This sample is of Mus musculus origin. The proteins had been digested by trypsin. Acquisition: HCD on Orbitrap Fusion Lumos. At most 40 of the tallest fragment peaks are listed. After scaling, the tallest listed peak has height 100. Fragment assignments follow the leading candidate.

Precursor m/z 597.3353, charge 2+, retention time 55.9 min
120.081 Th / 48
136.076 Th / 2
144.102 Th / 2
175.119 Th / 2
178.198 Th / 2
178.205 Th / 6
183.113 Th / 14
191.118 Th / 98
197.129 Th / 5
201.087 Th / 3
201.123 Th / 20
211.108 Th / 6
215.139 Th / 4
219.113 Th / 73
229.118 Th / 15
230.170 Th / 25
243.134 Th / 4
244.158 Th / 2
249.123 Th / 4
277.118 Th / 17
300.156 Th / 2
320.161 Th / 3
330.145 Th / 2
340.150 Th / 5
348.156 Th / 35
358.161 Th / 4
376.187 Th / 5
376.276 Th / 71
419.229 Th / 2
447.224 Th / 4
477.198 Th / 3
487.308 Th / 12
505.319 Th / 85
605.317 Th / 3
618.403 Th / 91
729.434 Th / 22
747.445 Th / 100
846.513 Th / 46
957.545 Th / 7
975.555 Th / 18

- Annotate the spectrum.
  747.445	y4
191.118	a2
618.403	y3
505.319	y2
219.113	b2
376.276	y1
120.081	Imm-F
846.513	y5
348.156	b3
230.170	whole tag
729.434	y4-H2O
201.123	EV-CO internal
975.555	y6
277.118	FE internal
229.118	EV internal
487.308	y2-H2O
957.545	y6-H2O
211.108	EV-H2O internal
376.187	FEV internal
340.150	EVE-H2O internal
249.123	FE-CO internal
243.134	EL internal
358.161	EVE internal
447.224	b4
215.139	EL-CO internal
320.161	a3
419.229	a4
330.145	b3-H2O

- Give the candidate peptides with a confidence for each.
  AFEVELEK(tmt)
P(correct): 0.99